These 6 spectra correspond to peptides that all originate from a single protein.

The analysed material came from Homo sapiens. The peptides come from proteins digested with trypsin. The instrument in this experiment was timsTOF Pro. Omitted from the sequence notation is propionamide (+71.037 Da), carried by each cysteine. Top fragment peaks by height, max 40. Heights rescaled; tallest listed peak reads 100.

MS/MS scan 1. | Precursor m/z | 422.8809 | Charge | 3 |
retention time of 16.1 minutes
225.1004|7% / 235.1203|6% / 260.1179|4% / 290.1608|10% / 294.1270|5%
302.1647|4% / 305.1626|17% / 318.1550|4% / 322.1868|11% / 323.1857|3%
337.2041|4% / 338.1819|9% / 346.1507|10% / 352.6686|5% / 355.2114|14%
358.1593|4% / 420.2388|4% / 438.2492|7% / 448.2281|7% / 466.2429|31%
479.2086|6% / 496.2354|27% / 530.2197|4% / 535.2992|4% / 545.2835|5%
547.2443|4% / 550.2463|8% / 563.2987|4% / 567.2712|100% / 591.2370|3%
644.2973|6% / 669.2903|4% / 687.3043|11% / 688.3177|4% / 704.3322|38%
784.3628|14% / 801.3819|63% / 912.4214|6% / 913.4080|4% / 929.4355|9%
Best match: HSLQPHACFR
Confidence: near certain
Annotated peaks:
- 225.1004: b2
- 235.1203: internal PH
- 305.1626: y2-NH3
- 322.1868: y2
- 338.1819: b3
- 352.6686: y5²⁺
- 438.2492: a4
- 448.2281: b4-H2O
- 466.2429: b4
- 479.2086: y3-NH3
- 496.2354: y3
- 530.2197: internal HACF
- 535.2992: a5
- 545.2835: b5-H2O
- 550.2463: y4-NH3
- 563.2987: b5
- 567.2712: y4
- 687.3043: y5-NH3
- 704.3322: y5
- 784.3628: y6-NH3
- 801.3819: y6
- 912.4214: y7-NH3
- 929.4355: y7

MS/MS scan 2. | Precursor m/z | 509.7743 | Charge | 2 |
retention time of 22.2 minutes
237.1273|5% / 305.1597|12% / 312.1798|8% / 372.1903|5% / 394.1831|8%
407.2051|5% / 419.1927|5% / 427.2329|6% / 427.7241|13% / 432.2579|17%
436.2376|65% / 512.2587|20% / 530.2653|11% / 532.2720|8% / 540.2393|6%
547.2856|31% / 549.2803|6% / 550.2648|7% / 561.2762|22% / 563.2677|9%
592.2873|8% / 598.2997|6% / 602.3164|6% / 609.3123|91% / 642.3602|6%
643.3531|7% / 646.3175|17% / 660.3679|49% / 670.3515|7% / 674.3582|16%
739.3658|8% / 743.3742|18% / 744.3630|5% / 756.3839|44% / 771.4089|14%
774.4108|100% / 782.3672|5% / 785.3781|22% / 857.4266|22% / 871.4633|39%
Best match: FPNIDREK
Confidence: near certain
Annotated peaks:
- 372.1903: b6²⁺
- 427.2329: y7-H2O²⁺
- 427.7241: y7-NH3²⁺
- 432.2579: y3
- 436.2376: y7²⁺
- 530.2653: y4-NH3
- 547.2856: y4
- 642.3602: y5-H2O
- 643.3531: y5-NH3
- 660.3679: y5
- 743.3742: b6
- 774.4108: y6
- 871.4633: y7

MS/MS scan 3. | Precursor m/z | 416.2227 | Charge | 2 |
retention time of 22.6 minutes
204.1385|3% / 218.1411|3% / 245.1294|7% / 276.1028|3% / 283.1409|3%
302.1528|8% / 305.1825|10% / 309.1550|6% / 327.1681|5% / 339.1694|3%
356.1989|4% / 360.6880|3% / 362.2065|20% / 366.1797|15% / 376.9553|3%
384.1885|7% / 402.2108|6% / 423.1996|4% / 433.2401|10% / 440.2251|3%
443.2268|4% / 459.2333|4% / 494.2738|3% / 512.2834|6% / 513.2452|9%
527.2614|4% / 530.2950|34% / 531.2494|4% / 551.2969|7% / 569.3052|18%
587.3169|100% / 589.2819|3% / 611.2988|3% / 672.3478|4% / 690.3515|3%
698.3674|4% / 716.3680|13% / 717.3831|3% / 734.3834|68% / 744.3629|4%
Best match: PFGPAGTGK
Confidence: near certain
Annotated peaks:
- 245.1294: b2
- 283.1409: internal GPAG
- 302.1528: b3
- 305.1825: y3
- 327.1681: internal PAGT
- 362.2065: y4
- 384.1885: internal PAGTG
- 433.2401: y5
- 512.2834: y6-H2O
- 527.2614: b6
- 530.2950: y6
- 569.3052: y7-H2O
- 587.3169: y7
- 716.3680: y8-H2O
- 734.3834: y8

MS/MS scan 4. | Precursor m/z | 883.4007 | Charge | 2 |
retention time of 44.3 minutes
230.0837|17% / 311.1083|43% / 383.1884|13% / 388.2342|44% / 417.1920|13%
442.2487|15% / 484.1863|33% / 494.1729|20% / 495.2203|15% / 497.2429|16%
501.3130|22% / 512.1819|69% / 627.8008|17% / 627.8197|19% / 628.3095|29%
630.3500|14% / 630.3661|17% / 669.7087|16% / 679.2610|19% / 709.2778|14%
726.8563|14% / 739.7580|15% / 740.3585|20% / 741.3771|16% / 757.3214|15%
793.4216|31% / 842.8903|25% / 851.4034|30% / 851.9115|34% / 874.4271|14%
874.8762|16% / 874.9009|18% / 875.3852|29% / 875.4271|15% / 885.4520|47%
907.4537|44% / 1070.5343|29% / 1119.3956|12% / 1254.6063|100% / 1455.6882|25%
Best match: YM[+15.9949]SNPSYNYEIVNR
Confidence: near certain
Annotated peaks:
- 311.1083: b2
- 388.2342: y3
- 484.1863: a4
- 494.1729: b4-H2O
- 501.3130: y4
- 512.1819: b4
- 627.8008: y10²⁺
- 630.3500: y5
- 793.4216: y6
- 851.4034: precursor-CH4SO²⁺
- 851.9115: precursor-CH4SO²⁺ 13C
- 874.8762: precursor-NH3²⁺
- 875.3852: precursor-NH3²⁺ 13C
- 907.4537: y7
- 1070.5343: y8
- 1119.3956: b9-NH3
- 1254.6063: y10
- 1455.6882: y12

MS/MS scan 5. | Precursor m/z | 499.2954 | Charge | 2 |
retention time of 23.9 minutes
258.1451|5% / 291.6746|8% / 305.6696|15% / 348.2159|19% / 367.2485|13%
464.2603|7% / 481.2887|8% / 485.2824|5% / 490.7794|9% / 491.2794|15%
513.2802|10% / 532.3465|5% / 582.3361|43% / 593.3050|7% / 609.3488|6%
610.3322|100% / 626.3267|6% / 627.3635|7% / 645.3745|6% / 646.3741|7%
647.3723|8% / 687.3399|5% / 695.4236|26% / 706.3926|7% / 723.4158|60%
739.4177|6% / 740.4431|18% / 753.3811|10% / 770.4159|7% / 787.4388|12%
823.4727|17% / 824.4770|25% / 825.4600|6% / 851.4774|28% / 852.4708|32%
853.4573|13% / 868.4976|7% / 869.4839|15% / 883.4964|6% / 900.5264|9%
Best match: PLRNELQK
Confidence: near certain
Annotated peaks:
- 258.1451: y2-NH3
- 305.6696: b5²⁺
- 367.2485: b3
- 464.2603: b4-NH3
- 481.2887: b4
- 490.7794: precursor-NH3²⁺
- 513.2802: internal LRNE
- 582.3361: a5
- 593.3050: b5-NH3
- 610.3322: b5
- 695.4236: a6
- 706.3926: b6-NH3
- 723.4158: b6
- 770.4159: y6-NH3
- 787.4388: y6
- 851.4774: b7
- 883.4964: y7-NH3
- 900.5264: y7

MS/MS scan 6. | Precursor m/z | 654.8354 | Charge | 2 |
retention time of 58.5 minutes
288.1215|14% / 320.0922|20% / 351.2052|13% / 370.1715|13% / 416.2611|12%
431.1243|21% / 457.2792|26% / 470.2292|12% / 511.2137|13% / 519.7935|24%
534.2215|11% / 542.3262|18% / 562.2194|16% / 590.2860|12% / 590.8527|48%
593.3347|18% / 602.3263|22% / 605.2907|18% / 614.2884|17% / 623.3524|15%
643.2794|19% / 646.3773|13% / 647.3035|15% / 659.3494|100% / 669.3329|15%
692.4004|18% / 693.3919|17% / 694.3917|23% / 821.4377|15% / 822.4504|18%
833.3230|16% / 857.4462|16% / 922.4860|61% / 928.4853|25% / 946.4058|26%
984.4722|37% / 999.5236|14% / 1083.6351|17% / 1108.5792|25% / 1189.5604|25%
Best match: AESVTEVEIFGK
Confidence: near certain
Annotated peaks:
- 288.1215: b3
- 351.2052: y3
- 470.2292: b5-H2O
- 593.3347: y5
- 692.4004: y6
- 821.4377: y7
- 922.4860: y8
- 1108.5792: y10

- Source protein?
  Cytoplasmic dynein 1 heavy chain 1 (DYNC1H1, Q14204).